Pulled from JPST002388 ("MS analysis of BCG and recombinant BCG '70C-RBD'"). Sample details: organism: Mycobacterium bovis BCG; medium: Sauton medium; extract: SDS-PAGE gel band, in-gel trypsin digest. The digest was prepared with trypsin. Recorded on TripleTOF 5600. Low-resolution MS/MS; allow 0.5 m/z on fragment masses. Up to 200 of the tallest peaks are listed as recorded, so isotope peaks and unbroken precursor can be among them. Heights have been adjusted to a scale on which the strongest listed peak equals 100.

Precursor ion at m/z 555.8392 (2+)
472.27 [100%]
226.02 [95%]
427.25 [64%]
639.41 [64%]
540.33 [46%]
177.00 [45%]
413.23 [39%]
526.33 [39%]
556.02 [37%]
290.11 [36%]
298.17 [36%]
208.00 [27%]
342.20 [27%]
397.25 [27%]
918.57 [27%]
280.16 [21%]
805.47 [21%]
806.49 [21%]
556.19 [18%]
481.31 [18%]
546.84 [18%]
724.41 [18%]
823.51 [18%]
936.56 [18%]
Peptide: (+42.01)-MRPVIALIR
Conf.: possible, 40%
Close rivals: none of these [possible, 60%]
Marked peaks: 427.25 b3, 472.27 y4, 526.33 b4, 546.84 prec-H2O^2, 639.41 b5, 805.47 b7-H2O, 806.49 b7-NH3, 823.51 b7, 918.57 b8-H2O, 936.56 b8